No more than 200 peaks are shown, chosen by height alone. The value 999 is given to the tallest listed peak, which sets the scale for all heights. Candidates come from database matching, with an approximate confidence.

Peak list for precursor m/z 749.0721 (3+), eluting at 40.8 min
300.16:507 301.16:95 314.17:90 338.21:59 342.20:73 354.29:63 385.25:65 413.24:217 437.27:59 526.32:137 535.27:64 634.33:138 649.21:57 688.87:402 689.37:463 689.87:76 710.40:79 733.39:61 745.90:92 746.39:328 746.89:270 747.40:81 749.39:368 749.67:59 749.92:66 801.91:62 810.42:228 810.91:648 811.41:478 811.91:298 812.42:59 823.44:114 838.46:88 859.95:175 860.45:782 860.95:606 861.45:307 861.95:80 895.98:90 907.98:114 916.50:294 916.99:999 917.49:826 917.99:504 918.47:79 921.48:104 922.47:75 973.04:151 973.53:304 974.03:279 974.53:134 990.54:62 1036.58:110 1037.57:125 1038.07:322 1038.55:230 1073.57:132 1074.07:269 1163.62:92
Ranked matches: {"VAEILVEN(deam)GRPVEFGQALFR": "strong"}
Theoretical neutral mass: 2244.1903 Da
Bond coverage: 9 of 19
Order not fixed by the main ion series: A2-E3, G9-R10, P11-E13, F14-R20
Assignments: {"300.16": "b3", "301.16": "b3 isotope", "314.17": "int. AEI", "342.20": "int. LVE", "385.25": "a4", "413.24": "b4", "526.32": "b5", "688.87": "y12++", "689.37": "y12++ isotope", "689.87": "y12++ 2nd isotope", "746.39": "y13++", "746.89": "y13++ isotope", "801.91": "y14-H2O++", "810.91": "y14++", "811.41": "y14++ isotope", "811.91": "y14++ 2nd isotope", "812.42": "y14++ 3rd isotope", "838.46": "y7", "860.45": "y15++", "860.95": "y15++ isotope", "861.45": "y15++ 2nd isotope", "861.95": "y15++ 3rd isotope", "907.98": "y16-H2O++", "916.99": "y16++", "917.49": "y16++ isotope", "917.99": "y16++ 2nd isotope", "973.53": "y17++", "974.03": "y17++ isotope", "974.53": "y17++ 2nd isotope", "1073.57": "y19++", "1074.07": "y19++ isotope", "1163.62": "y10"}

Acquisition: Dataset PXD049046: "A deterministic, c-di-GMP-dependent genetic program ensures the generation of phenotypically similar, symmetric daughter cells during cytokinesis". In terms of species, the sample is from Myxococcus xanthus. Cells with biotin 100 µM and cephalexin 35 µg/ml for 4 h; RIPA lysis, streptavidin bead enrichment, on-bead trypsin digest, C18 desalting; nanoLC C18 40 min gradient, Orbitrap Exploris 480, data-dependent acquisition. The sample: material: cells; treatment: biotin 100 µM and cephalexin 35 µg/ml; time: 4 h; medium: 1% CTT liquid medium; extract: streptavidin enrichment of biotinylated proteins, on-bead tryptic digest. Digestion: trypsin. Recorded with HCD fragmentation (instrument: Orbitrap Exploris 480).